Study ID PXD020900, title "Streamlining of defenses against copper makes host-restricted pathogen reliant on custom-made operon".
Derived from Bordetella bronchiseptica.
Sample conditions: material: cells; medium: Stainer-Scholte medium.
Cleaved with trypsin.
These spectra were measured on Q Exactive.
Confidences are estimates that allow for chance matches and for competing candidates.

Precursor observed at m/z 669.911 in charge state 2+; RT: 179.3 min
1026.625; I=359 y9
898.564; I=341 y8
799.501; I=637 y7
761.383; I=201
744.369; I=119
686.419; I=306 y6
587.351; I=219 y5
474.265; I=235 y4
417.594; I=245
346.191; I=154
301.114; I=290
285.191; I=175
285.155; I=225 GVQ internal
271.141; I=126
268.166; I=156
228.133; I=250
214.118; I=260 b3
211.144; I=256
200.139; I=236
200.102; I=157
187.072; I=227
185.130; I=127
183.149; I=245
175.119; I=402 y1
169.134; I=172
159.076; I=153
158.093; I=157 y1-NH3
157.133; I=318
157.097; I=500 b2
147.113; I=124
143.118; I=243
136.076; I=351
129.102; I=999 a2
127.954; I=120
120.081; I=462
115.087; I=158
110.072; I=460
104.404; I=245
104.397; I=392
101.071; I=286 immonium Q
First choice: GVGVQVLVLTPTR
Estimated probability: 0.99
Alternatives: none found
Formula: C60H107N17O17; Share of listed intensity explained: 44%; Protein: DEAD/DEAH box helicase (L490_5064, A0ABR4RF76); Protein positions: 71-83